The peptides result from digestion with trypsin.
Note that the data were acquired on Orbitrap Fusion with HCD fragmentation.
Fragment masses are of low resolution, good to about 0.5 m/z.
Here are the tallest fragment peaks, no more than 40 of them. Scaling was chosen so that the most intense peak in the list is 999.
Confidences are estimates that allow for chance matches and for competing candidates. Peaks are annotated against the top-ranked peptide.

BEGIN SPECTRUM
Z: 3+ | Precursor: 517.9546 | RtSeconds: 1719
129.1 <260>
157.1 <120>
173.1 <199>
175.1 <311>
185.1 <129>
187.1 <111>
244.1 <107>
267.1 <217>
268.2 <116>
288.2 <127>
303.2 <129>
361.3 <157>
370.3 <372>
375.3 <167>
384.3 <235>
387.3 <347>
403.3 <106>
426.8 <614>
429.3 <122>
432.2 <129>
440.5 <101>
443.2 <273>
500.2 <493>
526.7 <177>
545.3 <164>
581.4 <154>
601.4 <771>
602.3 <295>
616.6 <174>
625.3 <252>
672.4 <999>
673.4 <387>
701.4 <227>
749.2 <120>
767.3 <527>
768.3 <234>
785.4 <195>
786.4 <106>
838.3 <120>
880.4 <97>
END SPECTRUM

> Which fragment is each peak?
157.1 (y(1)-H2O), 175.1 (y(1)), 267.1 (b(2)), 288.2 (y(2)), 375.3 (b(7)-H2O^2+), 384.3 (b(7)^2+ or y(7)-H2O^2+), 387.3 (y(3)), 440.5 (b(8)^2+), 500.2 (y(4)), 526.7 (b(10)^2+), 601.4 (y(5)), 602.3 (y(5) isotope), 672.4 (y(6)), 673.4 (y(6) isotope), 767.3 (b(7)), 768.3 (b(7) isotope), 785.4 (y(7)), 786.4 (y(7) isotope), 880.4 (b(8))

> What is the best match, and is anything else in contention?
1) HEKEDGAIATIVIR 0.99

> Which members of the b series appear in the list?
b2, b7, b8 and b10.

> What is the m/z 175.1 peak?
That's y(1) at m/z 175.1, in other words the last residue (R), charge 1+.